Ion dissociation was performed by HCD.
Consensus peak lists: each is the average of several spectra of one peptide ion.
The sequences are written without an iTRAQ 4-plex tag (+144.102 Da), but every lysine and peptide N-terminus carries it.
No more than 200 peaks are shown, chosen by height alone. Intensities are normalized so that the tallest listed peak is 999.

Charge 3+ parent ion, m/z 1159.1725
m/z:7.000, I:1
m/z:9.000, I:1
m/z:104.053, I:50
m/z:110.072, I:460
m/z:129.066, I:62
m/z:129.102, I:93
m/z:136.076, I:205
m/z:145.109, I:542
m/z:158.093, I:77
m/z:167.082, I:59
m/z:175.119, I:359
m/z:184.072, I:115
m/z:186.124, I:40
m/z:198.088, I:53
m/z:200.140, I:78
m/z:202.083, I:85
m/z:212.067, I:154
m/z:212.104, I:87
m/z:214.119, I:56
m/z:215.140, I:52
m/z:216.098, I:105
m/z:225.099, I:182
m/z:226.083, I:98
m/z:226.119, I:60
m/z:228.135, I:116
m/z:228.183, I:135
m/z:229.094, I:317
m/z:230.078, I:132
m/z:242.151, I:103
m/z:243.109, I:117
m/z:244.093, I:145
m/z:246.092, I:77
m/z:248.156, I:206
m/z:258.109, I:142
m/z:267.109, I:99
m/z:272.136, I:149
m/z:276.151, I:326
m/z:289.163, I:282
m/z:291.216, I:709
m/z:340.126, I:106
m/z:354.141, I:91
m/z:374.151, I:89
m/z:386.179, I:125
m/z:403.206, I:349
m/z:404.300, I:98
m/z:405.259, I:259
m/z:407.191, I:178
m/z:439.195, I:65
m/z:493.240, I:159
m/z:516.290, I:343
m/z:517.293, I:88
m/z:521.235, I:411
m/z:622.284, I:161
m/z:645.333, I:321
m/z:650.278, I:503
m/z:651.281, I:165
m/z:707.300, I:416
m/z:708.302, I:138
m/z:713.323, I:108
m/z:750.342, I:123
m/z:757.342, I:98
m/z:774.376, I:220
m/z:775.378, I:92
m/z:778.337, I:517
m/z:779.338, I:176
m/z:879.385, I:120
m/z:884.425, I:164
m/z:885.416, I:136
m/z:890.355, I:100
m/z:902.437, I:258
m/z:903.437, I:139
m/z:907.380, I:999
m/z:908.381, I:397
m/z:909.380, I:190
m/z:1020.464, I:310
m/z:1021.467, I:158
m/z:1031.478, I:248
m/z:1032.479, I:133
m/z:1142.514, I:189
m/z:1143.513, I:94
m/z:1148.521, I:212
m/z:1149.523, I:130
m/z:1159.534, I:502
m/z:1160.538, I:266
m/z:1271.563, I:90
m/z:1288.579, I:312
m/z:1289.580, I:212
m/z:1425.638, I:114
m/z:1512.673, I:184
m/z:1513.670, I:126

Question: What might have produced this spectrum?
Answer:
#1 MMNEGAEIQMNQGGNVDSHEQEQEEINNR, near certain, 99%

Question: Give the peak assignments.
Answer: immonium M = 104.053; immonium H = 110.072; internal GA = 129.066; cleaved tag = 145.109; y1-NH3+ = 158.093; y1+ = 175.119; internal NV-CO = 186.124; internal IN-CO = 200.140; internal NV = 214.119; internal NE-CO = 216.098; internal SH = 225.099; internal NE-H2O = 226.083; internal IN = 228.135; internal NN = 229.094; internal IQ = 242.151; internal NQ = 243.109; internal NE = 244.093; internal MN = 246.092; a1+ = 248.156; internal EQ = 258.109; internal HE = 267.109; y2-NH3+ = 272.136; b1+ = 276.151; y2+ = 289.163; internal DSH = 340.126; internal SHE = 354.141; internal QMN = 374.151; y3-NH3+ = 386.179; y3+ = 403.206; b2+ = 407.191; internal VDSH = 439.195; a3+ = 493.240; y4+ = 516.290; y4+ M+1 = 517.293; b3+ = 521.235; a4+ = 622.284; y5+ = 645.333; b4+ = 650.278; b4+ M+1 = 651.281; b5+ = 707.300; b5+ M+1 = 708.302; y11++ = 713.323; a6+ = 750.342; y6-NH3+ = 757.342; y6+ = 774.376; y6+ M+1 = 775.378; b6+ = 778.337; b6+ M+1 = 779.338; a7+ = 879.385; y7-H2O+ = 884.425; y7-NH3+ = 885.416; b7-NH3+ = 890.355; y7+ = 902.437; y7+ M+1 = 903.437; b7+ = 907.380; b7+ M+1 = 908.381; b7+ M+2 = 909.380; b8+ = 1020.464; b8+ M+1 = 1021.467; y8+ = 1031.478; y8+ M+1 = 1032.479; y9-NH3+ = 1142.514; y9-NH3+ M+1 = 1143.513; b9+ = 1148.521; b9+ M+1 = 1149.523; y10-NH3+ = 1271.563; y10+ = 1288.579; y10+ M+1 = 1289.580; y11+ = 1425.638; y12+ = 1512.673; y12+ M+1 = 1513.670

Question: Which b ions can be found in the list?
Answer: b1, b2, b3, b4, b5, b6, b7, b8 and b9.

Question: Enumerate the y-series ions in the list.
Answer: y1, y2, y3, y4, y5, y6, y7, y8, y10, y11 and y12.

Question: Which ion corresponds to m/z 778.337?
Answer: m/z 778.337 = b6+; the first 6 residues (MMNEGA), charge 1+.